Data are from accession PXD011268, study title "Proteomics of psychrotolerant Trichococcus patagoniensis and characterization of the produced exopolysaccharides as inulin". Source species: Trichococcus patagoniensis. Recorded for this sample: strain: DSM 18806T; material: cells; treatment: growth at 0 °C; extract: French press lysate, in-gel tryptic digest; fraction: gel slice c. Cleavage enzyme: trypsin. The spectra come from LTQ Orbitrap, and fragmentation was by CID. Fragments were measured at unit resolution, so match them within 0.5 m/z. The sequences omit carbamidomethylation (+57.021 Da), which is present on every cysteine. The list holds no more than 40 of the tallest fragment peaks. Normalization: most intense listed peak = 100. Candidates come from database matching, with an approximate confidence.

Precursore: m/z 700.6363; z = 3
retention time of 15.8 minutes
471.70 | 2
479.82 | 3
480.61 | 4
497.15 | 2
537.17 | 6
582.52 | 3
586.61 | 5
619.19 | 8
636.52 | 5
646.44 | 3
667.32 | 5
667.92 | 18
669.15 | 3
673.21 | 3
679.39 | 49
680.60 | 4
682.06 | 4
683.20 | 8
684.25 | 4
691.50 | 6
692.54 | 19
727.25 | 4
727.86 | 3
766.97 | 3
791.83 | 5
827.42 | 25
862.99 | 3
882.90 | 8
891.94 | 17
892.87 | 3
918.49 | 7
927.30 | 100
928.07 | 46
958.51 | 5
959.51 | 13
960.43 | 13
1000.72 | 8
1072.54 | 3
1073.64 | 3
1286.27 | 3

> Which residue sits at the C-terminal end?
R (arginine).

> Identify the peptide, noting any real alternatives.
VM(+15.99)AEAETDEKCHDYVMR
How sure: 99%

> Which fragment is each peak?
y15++ at 927.30; y13++ at 827.42; y16+++ or y10-H2O++ at 667.92; y14++ at 891.94; y14-H2O++ at 882.90; y5+ at 683.20; y12++ at 791.83; y11++ at 727.25; y5+ iso1 at 684.25; b13++ at 766.97

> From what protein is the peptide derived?
Phosphoglucosamine mutase (glmM, A0A2T5INY0), residues 423 to 439.